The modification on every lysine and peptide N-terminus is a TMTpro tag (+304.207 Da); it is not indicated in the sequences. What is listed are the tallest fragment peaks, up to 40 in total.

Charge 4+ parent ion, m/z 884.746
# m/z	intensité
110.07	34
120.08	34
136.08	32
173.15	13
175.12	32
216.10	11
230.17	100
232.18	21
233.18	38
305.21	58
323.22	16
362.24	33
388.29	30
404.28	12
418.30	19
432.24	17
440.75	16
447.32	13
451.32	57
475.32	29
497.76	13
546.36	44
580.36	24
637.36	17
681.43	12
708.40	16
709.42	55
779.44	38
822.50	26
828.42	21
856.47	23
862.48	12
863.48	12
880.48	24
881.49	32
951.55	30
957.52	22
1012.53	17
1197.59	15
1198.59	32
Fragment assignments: 451.32 is y1 +K, 580.36 is y2 +E, 856.47 is y4 +FE, 957.52 is y5 +T, 862.48 is y14^3+, 362.24 is b1 +G, 475.32 is b2 +I, 546.36 is b3 +A, 709.42 is b4 +Y, 822.50 is b5 +I, 951.55 is b6 +E, 447.32 is a2, 681.43 is a4, 880.48 is precursor-NH3^4+, 120.08 is immonium F, 136.08 is immonium Y, 305.21 is cleaved tag
Candidate: GIAYIEFKTEADAEKTFEEK
Probability correct: 99%
Runners-up: none in contention
Calculated monoisotopic mass: 3534.9604 Da; Intensity explained: 48%; Protein match: Nucleolin (NCL, P19338); Order taken from the database: F7-K15, F17-E18

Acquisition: Taxonomy: Homo sapiens. The sample: strain: LNCaP; material: nuclear lysate. Digest: trypsin. Tandem mass spectra were obtained on Orbitrap Exploris 480 by means of HCD fragmentation.